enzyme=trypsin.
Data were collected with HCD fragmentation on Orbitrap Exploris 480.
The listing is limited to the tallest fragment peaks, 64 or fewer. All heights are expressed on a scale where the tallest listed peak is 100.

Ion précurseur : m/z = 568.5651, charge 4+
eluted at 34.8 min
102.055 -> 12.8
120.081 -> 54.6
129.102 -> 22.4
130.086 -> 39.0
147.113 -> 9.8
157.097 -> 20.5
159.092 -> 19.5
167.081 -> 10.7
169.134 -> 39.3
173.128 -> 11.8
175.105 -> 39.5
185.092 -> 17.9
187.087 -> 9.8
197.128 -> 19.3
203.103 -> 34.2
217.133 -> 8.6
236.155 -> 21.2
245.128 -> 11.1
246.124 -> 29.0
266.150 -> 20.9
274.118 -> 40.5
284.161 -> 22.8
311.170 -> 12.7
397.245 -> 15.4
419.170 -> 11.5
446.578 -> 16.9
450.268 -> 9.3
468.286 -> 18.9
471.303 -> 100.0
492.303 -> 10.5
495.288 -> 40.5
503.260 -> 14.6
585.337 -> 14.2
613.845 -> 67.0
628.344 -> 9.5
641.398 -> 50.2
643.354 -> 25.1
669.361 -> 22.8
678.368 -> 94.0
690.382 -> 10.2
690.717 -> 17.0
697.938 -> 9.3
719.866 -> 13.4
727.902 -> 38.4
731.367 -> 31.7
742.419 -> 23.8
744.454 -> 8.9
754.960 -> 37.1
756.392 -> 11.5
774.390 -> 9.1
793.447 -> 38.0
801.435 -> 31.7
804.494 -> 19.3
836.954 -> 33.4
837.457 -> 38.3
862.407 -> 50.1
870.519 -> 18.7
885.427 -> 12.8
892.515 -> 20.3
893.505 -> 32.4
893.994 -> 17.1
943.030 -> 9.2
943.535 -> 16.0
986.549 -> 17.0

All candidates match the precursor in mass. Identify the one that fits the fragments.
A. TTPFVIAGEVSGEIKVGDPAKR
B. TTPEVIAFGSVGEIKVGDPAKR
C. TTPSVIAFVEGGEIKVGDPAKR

Result: C, TTPSVIAFVEGGEIKVGDPAKR. How many b and y ions does each candidate match? 10 for A, 10 for B and 17 for C.

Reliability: firm, 99%
Assigned peaks: 471.303 y(4)+, 678.368 y(13)++, 613.845 y(12)++, 120.081 imm(F), 175.105 a(2)+, 727.902 y(14)++, 837.457 y(16)++ 13C, 203.103 b(2)+, 836.954 y(16)++, 893.505 y(17)++, 801.435 y(15)++, 643.354 y(6)+, 742.419 y(7)+, 669.361 y(13)-H2O++, 284.161 int PSV, 129.102 int VG-CO, 236.155 y(4)++, 266.150 int PSV-H2O, 157.097 int VG, 870.519 y(8)+, 185.092 b(2)-H2O+, 690.717 y(20)+++ 13C, 986.549 y(19)++, 943.535 y(18)++ 13C, 397.245 int PSVI, 585.337 y(11)++, 102.055 imm(E), 492.303 y(9)++, 690.382 y(20)+++, 943.030 y(18)++